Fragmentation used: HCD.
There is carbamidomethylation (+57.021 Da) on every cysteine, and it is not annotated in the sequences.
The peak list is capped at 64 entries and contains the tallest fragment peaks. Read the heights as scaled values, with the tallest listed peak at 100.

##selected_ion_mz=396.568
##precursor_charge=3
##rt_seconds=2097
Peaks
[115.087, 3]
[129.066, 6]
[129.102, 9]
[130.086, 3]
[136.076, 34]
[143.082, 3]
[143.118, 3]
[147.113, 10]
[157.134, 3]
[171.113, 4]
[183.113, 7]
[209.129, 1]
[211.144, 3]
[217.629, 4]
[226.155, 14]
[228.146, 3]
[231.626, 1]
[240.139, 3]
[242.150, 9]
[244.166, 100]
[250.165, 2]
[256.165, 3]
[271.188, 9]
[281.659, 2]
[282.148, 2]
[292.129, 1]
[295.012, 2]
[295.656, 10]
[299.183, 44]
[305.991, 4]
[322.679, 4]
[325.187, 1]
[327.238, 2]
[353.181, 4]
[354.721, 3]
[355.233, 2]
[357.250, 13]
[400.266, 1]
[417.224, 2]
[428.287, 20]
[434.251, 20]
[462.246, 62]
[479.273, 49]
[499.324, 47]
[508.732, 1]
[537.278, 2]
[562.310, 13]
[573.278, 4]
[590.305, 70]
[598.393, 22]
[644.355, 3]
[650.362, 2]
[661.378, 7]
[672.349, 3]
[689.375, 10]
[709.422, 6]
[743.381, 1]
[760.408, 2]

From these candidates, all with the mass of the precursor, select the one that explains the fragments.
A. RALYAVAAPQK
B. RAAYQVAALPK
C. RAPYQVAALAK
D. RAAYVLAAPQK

The answer is B. For the b and y ions, the match counts are 2 for A, 15 for B, 2 for C and 5 for D.

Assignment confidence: 0.99
What each peak is: {"244.166": "y_2", "590.305": "b_5", "462.246": "b_4", "499.324": "y_5", "299.183": "b_3", "136.076": "immonium Y", "598.393": "y_6", "434.251": "a_4", "428.287": "y_4", "226.155": "y_2-H2O", "562.310": "a_5", "357.250": "y_3", "689.375": "b_6", "295.656": "b_5++", "147.113": "y_1", "242.150": "int(VAA)", "129.102": "y_1-H2O", "271.188": "a_3", "661.378": "a_6", "709.422": "y_7-NH3", "171.113": "int(VA)", "573.278": "b_5-NH3", "672.349": "b_6-NH3", "115.087": "int(AA-CO)", "228.146": "b_2", "143.082": "int(AA)", "143.118": "int(VA-CO)", "130.086": "y_1-NH3", "211.144": "int(LP)", "256.165": "int(AAL)", "250.165": "y_5++", "355.233": "int(VAAL)", "760.408": "b_7", "231.626": "b_4++", "743.381": "b_7-NH3", "292.129": "int(YQ)"}